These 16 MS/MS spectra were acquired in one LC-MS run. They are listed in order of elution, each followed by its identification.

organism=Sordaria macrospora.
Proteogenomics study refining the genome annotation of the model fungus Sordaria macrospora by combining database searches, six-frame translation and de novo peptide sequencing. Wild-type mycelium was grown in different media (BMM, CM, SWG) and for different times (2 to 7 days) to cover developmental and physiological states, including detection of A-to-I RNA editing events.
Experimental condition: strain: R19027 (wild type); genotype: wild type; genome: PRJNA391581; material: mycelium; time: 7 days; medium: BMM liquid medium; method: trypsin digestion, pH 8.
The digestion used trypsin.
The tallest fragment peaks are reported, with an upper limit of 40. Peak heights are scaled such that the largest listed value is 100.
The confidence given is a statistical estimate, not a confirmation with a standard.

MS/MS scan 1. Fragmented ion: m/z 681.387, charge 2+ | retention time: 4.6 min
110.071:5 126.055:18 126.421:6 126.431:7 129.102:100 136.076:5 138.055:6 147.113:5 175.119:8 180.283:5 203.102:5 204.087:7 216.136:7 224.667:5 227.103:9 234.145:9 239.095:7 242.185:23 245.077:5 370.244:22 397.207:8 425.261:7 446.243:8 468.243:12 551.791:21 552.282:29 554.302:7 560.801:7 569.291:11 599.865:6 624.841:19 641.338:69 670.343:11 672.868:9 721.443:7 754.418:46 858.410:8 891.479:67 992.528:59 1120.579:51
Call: LKQTHISEHIR
Estimated probability: 99%
Close rivals: nothing close
Ion assignments: 110.071 = imm. H, 175.119 = y1+, 242.185 = b2+, 370.244 = b3+, 425.261 = y3+, 446.243 = y7++, 551.791 = y9-H2O++, 552.282 = y9-NH3++, 554.302 = y4+, 560.801 = y9++, 624.841 = y10++, 641.338 = y5+, 672.868 = precursor-NH3++, 721.443 = b6+, 754.418 = y6+, 891.479 = y7+, 992.528 = y8+, 1120.579 = y9+

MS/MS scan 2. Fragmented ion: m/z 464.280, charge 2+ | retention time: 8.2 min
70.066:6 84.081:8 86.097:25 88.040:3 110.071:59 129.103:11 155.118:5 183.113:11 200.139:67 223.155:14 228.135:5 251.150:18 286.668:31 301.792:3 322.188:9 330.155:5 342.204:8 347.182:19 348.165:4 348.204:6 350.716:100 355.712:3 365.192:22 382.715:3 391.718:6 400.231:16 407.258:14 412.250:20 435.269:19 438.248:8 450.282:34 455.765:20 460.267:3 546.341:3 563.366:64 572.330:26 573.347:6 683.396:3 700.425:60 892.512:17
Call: NLHIFRK
Estimated probability: 99%
Close rivals: nothing close
Ion assignments: 84.081 = imm. K-NH3, 86.097 = imm. L/I, 110.071 = imm. H, 129.103 = y1-H2O+, 200.139 = a2+, 223.155 = int(LH-CO), 228.135 = b2+, 251.150 = int(LH), 342.204 = y5-NH3++, 347.182 = b3-H2O+, 348.165 = b3-NH3+, 350.716 = y5++, 365.192 = b3+, 382.715 = b6-NH3++, 407.258 = y6++, 450.282 = y3+, 455.765 = precursor-NH3++, 460.267 = b4-H2O+, 546.341 = y4-NH3+, 563.366 = y4+, 683.396 = y5-NH3+, 700.425 = y5+

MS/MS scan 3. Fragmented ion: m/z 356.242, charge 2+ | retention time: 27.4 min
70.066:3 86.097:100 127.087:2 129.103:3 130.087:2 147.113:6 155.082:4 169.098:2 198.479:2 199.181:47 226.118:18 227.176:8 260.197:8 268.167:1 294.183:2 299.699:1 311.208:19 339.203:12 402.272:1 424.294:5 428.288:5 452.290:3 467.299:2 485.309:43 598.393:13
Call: LLGPAIK
Estimated probability: 95%
Close rivals: nothing close
Ion assignments: 70.066 = imm. P, 86.097 = imm. L/I, 127.087 = int(GP-CO), 129.103 = y1-H2O+, 130.087 = y1-NH3+, 147.113 = y1+, 155.082 = int(GP), 169.098 = int(PA), 199.181 = a2+, 226.118 = int(GPA), 227.176 = b2+, 260.197 = y2+, 268.167 = int(LGP), 299.699 = y6++, 339.203 = int(LGPA), 424.294 = a5+, 428.288 = y4+, 452.290 = b5+, 485.309 = y5+, 598.393 = y6+

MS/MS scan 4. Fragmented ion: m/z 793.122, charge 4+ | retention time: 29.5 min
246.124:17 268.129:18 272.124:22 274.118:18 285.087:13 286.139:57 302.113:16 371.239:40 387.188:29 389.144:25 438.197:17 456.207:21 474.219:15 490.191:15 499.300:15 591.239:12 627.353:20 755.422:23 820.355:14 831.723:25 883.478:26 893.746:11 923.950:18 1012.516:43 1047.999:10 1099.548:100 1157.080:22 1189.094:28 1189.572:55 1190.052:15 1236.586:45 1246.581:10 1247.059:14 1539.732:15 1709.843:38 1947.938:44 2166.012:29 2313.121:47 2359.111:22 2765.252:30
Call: TTTTSWDPNAM[Oxidation]THGITTTHSEQQQQPVR
Estimated probability: 99%
Close rivals: nothing close
Ion assignments: 246.124 = int(SW-CO), 274.118 = int(SW), 286.139 = b3-H2O+, 302.113 = int(WD), 371.239 = y3+, 387.188 = b4-H2O+, 389.144 = int(SWD), 474.219 = b5-H2O+, 490.191 = int(TSWD), 499.300 = y4+, 627.353 = y5+, 755.422 = y6+, 883.478 = y7+, 923.950 = y16++, 1012.516 = y8+, 1047.999 = y18++, 1099.548 = y9+, 1236.586 = y10+, 1246.581 = y22++, 1539.732 = y13+, 1709.843 = y15+, 1947.938 = y17+, 2166.012 = y19+, 2313.121 = y21-CH4SO+, 2359.111 = y21-H2O+, 2765.252 = y24+

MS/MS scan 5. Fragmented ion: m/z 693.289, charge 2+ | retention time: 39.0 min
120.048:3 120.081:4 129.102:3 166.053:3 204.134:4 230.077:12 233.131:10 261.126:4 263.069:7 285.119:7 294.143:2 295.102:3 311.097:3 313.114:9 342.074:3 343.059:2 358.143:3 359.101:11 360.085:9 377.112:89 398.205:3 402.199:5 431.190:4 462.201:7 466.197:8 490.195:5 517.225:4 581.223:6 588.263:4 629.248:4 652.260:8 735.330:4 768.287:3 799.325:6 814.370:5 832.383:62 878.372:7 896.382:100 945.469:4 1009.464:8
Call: NDM[Oxidation]IPFADM[Oxidation]DGK
Estimated probability: 99%
Close rivals: nothing close
Ion assignments: 120.081 = imm. F, 129.102 = y1-H2O+, 204.134 = y2+, 230.077 = b2+, 233.131 = int(M[Oxidation]I-CO), 261.126 = int(M[Oxidation]I), 263.069 = int(DM[Oxidation]), 313.114 = b3-CH4SO+, 359.101 = b3-H2O+, 360.085 = b3-NH3+, 377.112 = b3+, 402.199 = y4-CH4SO+, 431.190 = int(PFAD), 462.201 = a4+, 466.197 = y4+, 490.195 = b4+, 517.225 = y5-CH4SO+, 581.223 = y5+, 588.263 = y6-CH4SO+, 652.260 = y6+, 735.330 = y7-CH4SO+, 799.325 = y7+, 832.383 = y8-CH4SO+, 878.372 = y8-H2O+, 896.382 = y8+, 945.469 = y9-CH4SO+, 1009.464 = y9+

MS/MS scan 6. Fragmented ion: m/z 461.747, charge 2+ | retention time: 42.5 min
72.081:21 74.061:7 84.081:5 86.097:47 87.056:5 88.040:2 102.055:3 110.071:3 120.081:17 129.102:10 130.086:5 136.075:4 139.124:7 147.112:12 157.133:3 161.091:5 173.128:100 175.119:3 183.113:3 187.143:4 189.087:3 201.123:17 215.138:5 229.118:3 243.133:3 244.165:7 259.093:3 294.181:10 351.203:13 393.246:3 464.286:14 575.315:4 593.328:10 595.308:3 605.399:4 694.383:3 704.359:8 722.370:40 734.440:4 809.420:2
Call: SLEELGFK
Estimated probability: 99%
Close rivals: nothing close
Ion assignments: 84.081 = imm. K-NH3, 86.097 = imm. L/I, 102.055 = imm. E, 120.081 = imm. F, 129.102 = y1-H2O+, 130.086 = y1-NH3+, 147.112 = y1+, 173.128 = a2+, 183.113 = b2-H2O+, 201.123 = b2+, 215.138 = int(LE-CO), 243.133 = int(LE), 259.093 = int(EE), 294.181 = y2+, 351.203 = y3+, 464.286 = y4+, 575.315 = y5-H2O+, 593.328 = y5+, 704.359 = y6-H2O+, 722.370 = y6+

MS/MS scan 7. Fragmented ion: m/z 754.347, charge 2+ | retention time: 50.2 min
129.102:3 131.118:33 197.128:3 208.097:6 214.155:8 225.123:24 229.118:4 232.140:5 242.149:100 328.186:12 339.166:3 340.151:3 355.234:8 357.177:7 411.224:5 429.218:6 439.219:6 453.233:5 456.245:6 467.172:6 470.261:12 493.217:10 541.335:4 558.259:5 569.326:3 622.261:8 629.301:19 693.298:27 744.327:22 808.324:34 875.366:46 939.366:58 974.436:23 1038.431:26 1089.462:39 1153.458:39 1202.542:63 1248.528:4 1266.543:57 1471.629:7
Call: LQLDVMDAENM[Oxidation]GR
Estimated probability: 99%
Close rivals: nothing close
Ion assignments: 214.155 = a2+, 225.123 = b2-NH3+, 229.118 = int(LD), 232.140 = y2+, 242.149 = b2+, 328.186 = int(LDV), 355.234 = b3+, 357.177 = int(QLD), 429.218 = y4-CH4SO+, 453.233 = b4-NH3+, 456.245 = int(QLDV), 470.261 = b4+, 493.217 = y4+, 541.335 = a5+, 558.259 = y5-CH4SO+, 569.326 = b5+, 622.261 = y5+, 629.301 = y6-CH4SO+, 693.298 = y6+, 744.327 = y7-CH4SO+, 808.324 = y7+, 875.366 = y8-CH4SO+, 939.366 = y8+, 974.436 = y9-CH4SO+, 1038.431 = y9+, 1089.462 = y10-CH4SO+, 1153.458 = y10+, 1202.542 = y11-CH4SO+, 1248.528 = y11-H2O+, 1266.543 = y11+

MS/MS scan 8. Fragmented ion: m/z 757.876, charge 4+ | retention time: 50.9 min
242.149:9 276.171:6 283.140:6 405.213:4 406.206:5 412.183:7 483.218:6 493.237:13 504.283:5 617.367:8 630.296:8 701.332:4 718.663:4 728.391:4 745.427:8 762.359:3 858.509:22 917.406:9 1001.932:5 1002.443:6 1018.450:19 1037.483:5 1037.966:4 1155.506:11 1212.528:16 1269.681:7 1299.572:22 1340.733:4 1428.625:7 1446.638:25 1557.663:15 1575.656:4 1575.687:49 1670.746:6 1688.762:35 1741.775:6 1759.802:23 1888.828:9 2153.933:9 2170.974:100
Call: FKEVLQLPANEALEFSGHTESAHSGSSR
Estimated probability: 99%
Close rivals: nothing close
Ion assignments: 242.149 = int(LQ), 276.171 = b2+, 283.140 = int(PAN), 405.213 = b3+, 406.206 = y4+, 412.183 = int(PANE), 483.218 = int(PANEA), 493.237 = y5+, 504.283 = b4+, 617.367 = b5+, 630.296 = y6+, 701.332 = y7+, 728.391 = b6-NH3+, 745.427 = b6+, 858.509 = b7+, 917.406 = y9+, 1001.932 = y19++, 1002.443 = y19++ M+1, 1018.450 = y10+, 1155.506 = y11+, 1212.528 = y12+, 1269.681 = b11+, 1299.572 = y13+, 1340.733 = b12+, 1428.625 = y14-H2O+, 1446.638 = y14+, 1557.663 = y15-H2O+, 1575.687 = y15+, 1670.746 = y16-H2O+, 1688.762 = y16+, 1741.775 = y17-H2O+, 1759.802 = y17+, 1888.828 = y18+, 2153.933 = y21-NH3+, 2170.974 = y21+

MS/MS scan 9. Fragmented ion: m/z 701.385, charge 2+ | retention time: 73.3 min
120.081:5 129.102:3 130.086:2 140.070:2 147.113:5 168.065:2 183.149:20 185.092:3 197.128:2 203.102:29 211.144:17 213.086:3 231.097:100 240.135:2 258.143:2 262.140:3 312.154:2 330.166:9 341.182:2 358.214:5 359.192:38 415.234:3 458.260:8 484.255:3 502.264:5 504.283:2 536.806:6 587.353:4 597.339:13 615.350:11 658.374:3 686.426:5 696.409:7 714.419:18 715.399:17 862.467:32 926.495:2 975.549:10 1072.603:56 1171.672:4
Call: TEVPLFGSIVPDK
Estimated probability: 99%
Close rivals: nothing close
Ion assignments: 120.081 = imm. F, 129.102 = y1-H2O+, 130.086 = y1-NH3+, 147.113 = y1+, 183.149 = int(PL-CO), 197.128 = int(VP), 203.102 = a2+, 211.144 = int(PL), 213.086 = b2-H2O+, 231.097 = b2+, 240.135 = int(GSI-H2O), 258.143 = int(GSI), 262.140 = y2+, 312.154 = b3-H2O+, 330.166 = b3+, 341.182 = y3-H2O+, 358.214 = int(PLF), 359.192 = y3+, 415.234 = int(PLFG), 458.260 = y4+, 502.264 = int(PLFGS), 536.806 = y10++, 615.350 = int(PLFGSI), 658.374 = y6+, 715.399 = y7+, 862.467 = y8+, 926.495 = b9-H2O+, 975.549 = y9+, 1072.603 = y10+, 1171.672 = y11+

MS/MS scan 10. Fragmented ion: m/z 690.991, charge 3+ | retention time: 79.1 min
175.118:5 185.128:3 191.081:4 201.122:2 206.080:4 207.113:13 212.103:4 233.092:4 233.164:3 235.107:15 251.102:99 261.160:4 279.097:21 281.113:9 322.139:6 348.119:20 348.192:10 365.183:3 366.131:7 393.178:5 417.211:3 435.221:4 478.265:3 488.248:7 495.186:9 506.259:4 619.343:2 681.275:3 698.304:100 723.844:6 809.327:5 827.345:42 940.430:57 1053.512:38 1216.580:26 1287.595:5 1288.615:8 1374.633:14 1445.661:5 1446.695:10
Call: DYSFLASAYLLEPC[Carbamidomethyl]HER
Estimated probability: 99%
Close rivals: nothing close
Ion assignments: 175.118 = y1+, 185.128 = int(LA), 207.113 = int(SF-CO), 233.164 = int(FL-CO), 235.107 = int(SF), 251.102 = a2+, 261.160 = int(FL), 279.097 = b2+, 322.139 = int(SAY), 348.119 = b3-H2O+, 348.192 = int(SFL), 366.131 = b3+, 393.178 = int(ASAY), 435.221 = int(SAYL), 495.186 = b4-H2O+, 681.275 = y5-NH3+, 698.304 = y5+, 809.327 = y6-H2O+, 827.345 = y6+, 940.430 = y7+, 1053.512 = y8+, 1216.580 = y9+, 1287.595 = y10+, 1374.633 = y11+, 1445.661 = y12+

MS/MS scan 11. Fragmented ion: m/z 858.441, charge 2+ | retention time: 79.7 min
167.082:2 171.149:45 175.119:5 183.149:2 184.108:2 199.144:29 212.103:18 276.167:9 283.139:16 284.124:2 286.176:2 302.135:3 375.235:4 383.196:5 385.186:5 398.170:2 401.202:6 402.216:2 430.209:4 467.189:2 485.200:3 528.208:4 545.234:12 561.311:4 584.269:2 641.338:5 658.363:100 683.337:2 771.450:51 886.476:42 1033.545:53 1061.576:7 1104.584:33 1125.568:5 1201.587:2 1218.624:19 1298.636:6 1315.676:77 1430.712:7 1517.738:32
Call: VVSDPNAFDIPWVTR
Estimated probability: 99%
Close rivals: nothing close
Ion assignments: 171.149 = a2+, 175.119 = y1+, 184.108 = int(PN-CO), 199.144 = b2+, 212.103 = int(PN), 276.167 = y2+, 283.139 = int(PNA), 284.124 = int(VSD-H2O), 286.176 = b3+, 302.135 = int(VSD), 375.235 = y3+, 383.196 = b4-H2O+, 401.202 = b4+, 430.209 = int(PNAF), 545.234 = int(PNAFD), 561.311 = y4+, 641.338 = y5-NH3+, 658.363 = y5+, 683.337 = b7+, 771.450 = y6+, 886.476 = y7+, 1033.545 = y8+, 1104.584 = y9+, 1201.587 = y10-NH3+, 1218.624 = y10+, 1315.676 = y11+, 1430.712 = y12+, 1517.738 = y13+

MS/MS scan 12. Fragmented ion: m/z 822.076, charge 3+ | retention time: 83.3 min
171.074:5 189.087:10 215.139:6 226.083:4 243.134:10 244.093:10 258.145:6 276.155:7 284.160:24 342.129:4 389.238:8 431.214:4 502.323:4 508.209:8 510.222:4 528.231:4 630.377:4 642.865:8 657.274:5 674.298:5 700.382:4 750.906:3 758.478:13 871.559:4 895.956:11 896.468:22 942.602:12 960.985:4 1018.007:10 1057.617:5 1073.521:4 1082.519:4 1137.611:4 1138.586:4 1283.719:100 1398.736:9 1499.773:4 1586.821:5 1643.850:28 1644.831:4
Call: STLENEFGSTDPEDAIKQILEK
Estimated probability: 99%
Close rivals: nothing close
Ion assignments: 171.074 = b2-H2O+, 189.087 = b2+, 215.139 = int(TL), 226.083 = int(EN-H2O), 243.134 = int(LE), 244.093 = int(EN), 258.145 = y2-H2O+, 276.155 = y2+, 284.160 = b3-H2O+, 342.129 = int(DPE), 389.238 = y3+, 431.214 = b4+, 502.323 = y4+, 528.231 = b5-NH3+, 630.377 = y5+, 657.274 = b6-NH3+, 674.298 = b6+, 758.478 = y6+, 871.559 = y7+, 895.956 = y16++, 942.602 = y8+, 1057.617 = y9+, 1073.521 = y19-NH3++, 1283.719 = y11+, 1398.736 = y12+, 1499.773 = y13+, 1586.821 = y14+, 1643.850 = y15+

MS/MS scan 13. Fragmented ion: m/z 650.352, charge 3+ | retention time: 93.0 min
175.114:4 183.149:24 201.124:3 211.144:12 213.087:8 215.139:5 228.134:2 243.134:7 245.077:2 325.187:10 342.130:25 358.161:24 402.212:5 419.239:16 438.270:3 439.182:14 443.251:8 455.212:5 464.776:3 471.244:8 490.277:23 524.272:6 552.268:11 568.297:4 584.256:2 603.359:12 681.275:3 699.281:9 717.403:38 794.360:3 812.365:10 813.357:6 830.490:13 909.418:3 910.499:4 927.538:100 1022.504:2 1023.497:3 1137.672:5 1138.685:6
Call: IEDIPDEPIPLNLAPFR
Estimated probability: 99%
Close rivals: nothing close
Ion assignments: 183.149 = int(IP-CO), 211.144 = int(IP), 213.087 = int(PD), 215.139 = a2+, 228.134 = int(LN), 243.134 = b2+, 245.077 = int(ED), 325.187 = int(PLN), 342.130 = int(PDE), 358.161 = b3+, 402.212 = y3-NH3+, 419.239 = y3+, 438.270 = int(IPLN), 439.182 = int(PDEP), 443.251 = a4+, 455.212 = int(EDIP), 471.244 = b4+, 490.277 = y4+, 552.268 = int(PDEPI), 568.297 = b5+, 603.359 = y5+, 717.403 = y6+, 794.360 = b7-H2O+, 812.365 = b7+, 830.490 = y7+, 909.418 = b8+, 927.538 = y8+, 1022.504 = b9+, 1137.672 = y10+, 1138.685 = y10+ M+1

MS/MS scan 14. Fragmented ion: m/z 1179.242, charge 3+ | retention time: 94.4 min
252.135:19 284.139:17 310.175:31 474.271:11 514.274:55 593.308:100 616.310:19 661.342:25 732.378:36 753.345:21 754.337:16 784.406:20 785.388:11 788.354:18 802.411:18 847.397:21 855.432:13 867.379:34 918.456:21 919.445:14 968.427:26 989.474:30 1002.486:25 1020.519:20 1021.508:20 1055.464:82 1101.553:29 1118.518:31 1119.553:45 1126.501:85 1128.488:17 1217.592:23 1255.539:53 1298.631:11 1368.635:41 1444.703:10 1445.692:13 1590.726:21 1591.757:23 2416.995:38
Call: LIWGGKGDEGGEVYEPGTFVNLVEAADAFPQGGR
Estimated probability: 90%
Close rivals: nothing close
Ion assignments: 474.271 = int(FVNL), 514.274 = y5+, 616.310 = int(PGTFVN), 661.342 = y6+, 732.378 = y7+, 847.397 = y8+, 918.456 = y9+, 989.474 = y10+, 1118.518 = y11+, 1119.553 = y21++, 1217.592 = y12+, 1298.631 = b13+, 1444.703 = y14+, 1590.726 = b15+
Likely also present: VGYNPATVAFVPISGFNGDNM[Oxidation]LEASTNC[Carbamidomethyl]PWYK (3+), giving 310.175 = y2+, 593.308 = y4+, 802.411 = b8+, 867.379 = y6+, 968.427 = y7+, 1020.519 = b10+, 1055.464 = y8+, 1126.501 = y9+, 1255.539 = y10+

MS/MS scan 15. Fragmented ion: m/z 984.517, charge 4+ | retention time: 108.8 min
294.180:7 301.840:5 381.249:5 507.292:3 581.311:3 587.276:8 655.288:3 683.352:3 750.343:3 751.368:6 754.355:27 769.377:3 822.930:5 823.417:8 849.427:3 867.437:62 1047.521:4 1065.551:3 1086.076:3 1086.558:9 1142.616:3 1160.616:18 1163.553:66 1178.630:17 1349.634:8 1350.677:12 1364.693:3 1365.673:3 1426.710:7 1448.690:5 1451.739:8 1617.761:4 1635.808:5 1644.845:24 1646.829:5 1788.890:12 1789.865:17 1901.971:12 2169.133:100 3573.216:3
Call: HSLDAMVLPTLWSTTLPAVLGSPVVSVPMGKYPEDAR
Estimated probability: 90%
Close rivals: nothing close
Ion assignments: 381.249 = int(LPAV), 587.276 = y5+, 655.288 = b6+, 750.343 = y6+, 754.355 = b7+, 822.930 = y15++, 849.427 = b8-H2O+, 867.437 = b8+, 1047.521 = b10-H2O+, 1065.551 = b10+, 1160.616 = b11-H2O+, 1163.553 = y10+, 1178.630 = b11+, 1349.634 = y12+, 1364.693 = b12+, 1451.739 = b13+, 1635.808 = b15-H2O+, 1644.845 = y15+, 1788.890 = y17+, 1901.971 = y18+, 2169.133 = y21+

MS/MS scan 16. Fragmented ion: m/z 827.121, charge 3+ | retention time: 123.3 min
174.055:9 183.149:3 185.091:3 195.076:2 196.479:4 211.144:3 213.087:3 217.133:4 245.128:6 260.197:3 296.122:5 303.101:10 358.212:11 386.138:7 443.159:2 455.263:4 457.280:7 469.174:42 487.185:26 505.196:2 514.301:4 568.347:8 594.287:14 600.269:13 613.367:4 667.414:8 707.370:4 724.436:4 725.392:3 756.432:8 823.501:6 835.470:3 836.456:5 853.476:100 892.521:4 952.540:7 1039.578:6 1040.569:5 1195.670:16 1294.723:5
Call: [Acetyl]-METTLPLPFLVGVSVPPGLNDIK
Estimated probability: 90%
Close rivals: nothing close
Ion assignments: 183.149 = int(LP-CO), 211.144 = int(LP), 217.133 = int(PF-CO), 245.128 = int(PF), 260.197 = y2+, 303.101 = b2+, 358.212 = int(LPF), 386.138 = b3-H2O+, 455.263 = int(PLPF), 457.280 = int(PFLV), 487.185 = b4-H2O+, 505.196 = b4+, 514.301 = int(PFLVG), 568.347 = int(PLPFL), 594.287 = int(PPGLND), 600.269 = b5-H2O+, 613.367 = int(PFLVGV), 667.414 = int(PLPFLV), 756.432 = y7+, 835.470 = y8-H2O+, 836.456 = y8-NH3+, 853.476 = y8+, 952.540 = y9+, 1039.578 = y10+, 1195.670 = y12+